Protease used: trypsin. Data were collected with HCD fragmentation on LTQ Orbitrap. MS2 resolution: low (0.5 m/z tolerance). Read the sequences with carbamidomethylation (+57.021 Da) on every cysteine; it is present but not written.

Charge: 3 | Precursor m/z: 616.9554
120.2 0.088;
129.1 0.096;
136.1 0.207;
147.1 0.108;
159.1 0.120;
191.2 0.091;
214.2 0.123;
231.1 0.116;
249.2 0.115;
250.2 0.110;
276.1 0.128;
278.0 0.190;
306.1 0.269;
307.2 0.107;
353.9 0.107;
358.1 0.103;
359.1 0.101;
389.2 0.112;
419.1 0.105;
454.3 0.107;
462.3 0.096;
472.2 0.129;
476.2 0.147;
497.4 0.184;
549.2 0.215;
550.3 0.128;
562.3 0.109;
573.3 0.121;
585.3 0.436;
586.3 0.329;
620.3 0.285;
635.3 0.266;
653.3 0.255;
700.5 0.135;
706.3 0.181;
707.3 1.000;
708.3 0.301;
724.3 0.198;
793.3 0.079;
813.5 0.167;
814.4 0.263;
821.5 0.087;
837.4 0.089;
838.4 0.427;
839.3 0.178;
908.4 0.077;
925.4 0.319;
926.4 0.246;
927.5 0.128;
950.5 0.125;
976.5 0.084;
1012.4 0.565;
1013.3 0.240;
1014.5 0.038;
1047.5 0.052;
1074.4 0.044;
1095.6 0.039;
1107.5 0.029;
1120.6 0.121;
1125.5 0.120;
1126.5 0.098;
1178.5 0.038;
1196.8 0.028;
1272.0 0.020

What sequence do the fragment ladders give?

The neutral mass calculated from the precursor m/z 616.9554 and charge 3+ is 1847.844 Da.

y series | from C-terminus | start H2O + H+ (19.018):
y1 147.1: +128.1 = K/Q
y2 276.1: +129.0 = E
y3 389.2: +113.1 = L/I
y4 549.2: +160.0 = C(+57.02)
y5 620.3: +71.1 = A
y6 707.3: +87.0 = S
y7 838.4: +131.1 = M
y8 925.4: +87.0 = S
y9 1012.4: +87.0 = S
y10 1125.5: +113.1 = L/I
Last y ion to MH+: 723.4 = residues left unassigned

Beginning at a proton (1.007), read the b ions from the N-terminus:
b(n) 653.3: +652.3 = residues left unassigned
b(n) 724.3: +71.0 = A
b(n) 837.4: +113.1 = L/I

Reading, N- to C-terminus: [652.3 Da]ALSSMSACLE(K/Q) (unresolved stretches are given as masses). L is written for L/I.

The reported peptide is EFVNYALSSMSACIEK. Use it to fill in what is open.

The gap of 652.3 is EFVNY, calculated 652.286.
Whole peptide: calculated 1847.843 Da, measured 1847.844.

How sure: 99%
Labelled peaks: 147.1 (y1+), 276.1 (y2+), 389.2 (y3+), 549.2 (y4+), 620.3 (y5+), 707.3 (y6+), 838.4 (y7+), 925.4 (y8+), 1012.4 (y9+), 1125.5 (y10+), 653.3 (b5+), 724.3 (b6+), 837.4 (b7+), 129.1 (y1-H2O+), 908.4 (y8-NH3+), 1107.5 (y10-H2O+), 1178.5 (y11-H2O+), 358.1 (b3-H2O+), 472.2 (b4-H2O+), 635.3 (b5-H2O+), 706.3 (b6-H2O+), 136.1 (Y immonium), 708.3 (y6+ iso1), 839.3 (y7+ iso1), 1013.3 (y9+ iso1), 1126.5 (y10+ iso1)